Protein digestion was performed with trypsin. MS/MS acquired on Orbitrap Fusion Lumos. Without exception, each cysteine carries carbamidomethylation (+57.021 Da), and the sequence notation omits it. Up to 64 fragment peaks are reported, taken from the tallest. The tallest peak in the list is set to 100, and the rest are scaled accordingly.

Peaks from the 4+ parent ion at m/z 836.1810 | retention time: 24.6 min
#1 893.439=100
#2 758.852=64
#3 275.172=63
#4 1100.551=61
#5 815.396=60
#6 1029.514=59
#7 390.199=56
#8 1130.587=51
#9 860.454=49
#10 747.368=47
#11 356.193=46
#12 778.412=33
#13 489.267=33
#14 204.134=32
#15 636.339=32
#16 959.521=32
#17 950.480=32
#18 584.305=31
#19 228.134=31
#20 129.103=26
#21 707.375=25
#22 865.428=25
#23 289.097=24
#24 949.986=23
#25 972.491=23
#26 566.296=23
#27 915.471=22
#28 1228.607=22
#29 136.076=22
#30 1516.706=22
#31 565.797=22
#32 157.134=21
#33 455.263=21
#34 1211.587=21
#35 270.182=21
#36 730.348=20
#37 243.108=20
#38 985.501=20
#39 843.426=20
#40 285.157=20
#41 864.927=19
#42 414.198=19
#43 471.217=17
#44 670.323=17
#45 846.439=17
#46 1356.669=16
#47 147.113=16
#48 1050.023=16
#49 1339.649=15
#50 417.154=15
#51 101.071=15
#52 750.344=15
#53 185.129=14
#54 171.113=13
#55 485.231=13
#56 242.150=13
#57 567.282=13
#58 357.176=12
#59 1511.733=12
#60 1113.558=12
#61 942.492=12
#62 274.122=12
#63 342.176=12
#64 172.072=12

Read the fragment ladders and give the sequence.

The neutral mass calculated from the precursor m/z 836.1810 and charge 4+ is 3340.695 Da.

From the C-terminus, the y series, with water plus one proton (19.018) as its origin:
y1 147.113: +128.095 = K
y2 204.134: +57.021 = G
y3 275.172: +71.038 = A
y4 390.199: +115.027 = D
y5 489.267: +99.068 = V
y6 636.339: +147.072 = F
y7 707.375: +71.036 = A
y8 778.412: +71.037 = A
y9 915.471: +137.059 = H
y10 972.491: +57.020 = G
y11 1029.514: +57.023 = G
y12 1100.551: +71.037 = A
y13 1228.607: +128.056 = Q
y14 1356.669: +128.062 = Q
y15 1516.706: +160.037 = C(+57.02)
Spacing between the final y ion and MH+: 1825.00 = an unread stretch

The b ions, taken from the N-terminus, build up from a proton (1.007):
b2 228.134: +227.127 = perhaps A + R, or L/I + N, or Q + V (order unknown)
b3 356.193: +128.059 = Q
b4 455.263: +99.070 = V
b5 584.305: +129.042 = E
b6 747.368: +163.063 = Y
b7 860.454: +113.086 = L/I
b8 959.521: +99.067 = V
b10 1130.587: +171.066 = perhaps G + N (order unknown)

Across the two ladders, b 1130.587 to the complement of y 1516.706: 695.42 = an unread stretch

Combined: (227.127 Da)QVEYLV(171.066 Da)(695.42 Da)CQQAGGHAAFVDAGK. These steps give only the mass of each gap. Mass does not tell L from I, so L stands for either.

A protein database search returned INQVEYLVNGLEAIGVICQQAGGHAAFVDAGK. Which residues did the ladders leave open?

The gap of 227.127 is IN, calculated 227.127.
The gap of 171.066 is NG, calculated 171.064.
The gap of 695.42 is LEAIGVI, calculated 695.422.
The peptide's calculated mass is 3340.687 Da.

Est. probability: 0.99
Peak labels:
101.071: immonium Q
129.103: y1-H2O
136.076: immonium Y
147.113: y1
157.134: internal-AI-CO
171.113: internal-GL
172.072: internal-NG
185.129: internal-AI
204.134: y2
228.134: b2
242.150: internal-AIG
243.108: internal-NQ
270.182: internal-IGV
274.122: internal-IC
275.172: y3
285.157: internal-NGL
289.097: internal-CQ
342.176: internal-NQV
356.193: b3
357.176: internal-QVE
390.199: y4
414.198: internal-NGLE
417.154: internal-CQQ
455.263: b4
489.267: y5
566.296: b5-H2O
567.282: b5-NH3
584.305: b5
636.339: y6
670.323: y14-NH3^2
707.375: y7
730.348: b6-NH3
747.368: b6
750.344: y15-NH3^2
758.852: y15^2
778.412: y8
815.396: y16^2
843.426: b7-NH3
860.454: b7
864.927: y17^2
865.428: y17^2 iso1
893.439: y18^2
915.471: y9
942.492: b8-NH3
949.986: y19^2
950.480: y19^2 iso1
959.521: b8
972.491: y10
985.501: y20^2
1029.514: y11
1050.023: y21^2
1100.551: y12
1113.558: b10-NH3
1130.587: b10
1211.587: y13-NH3
1228.607: y13
1339.649: y14-NH3
1356.669: y14
1516.706: y15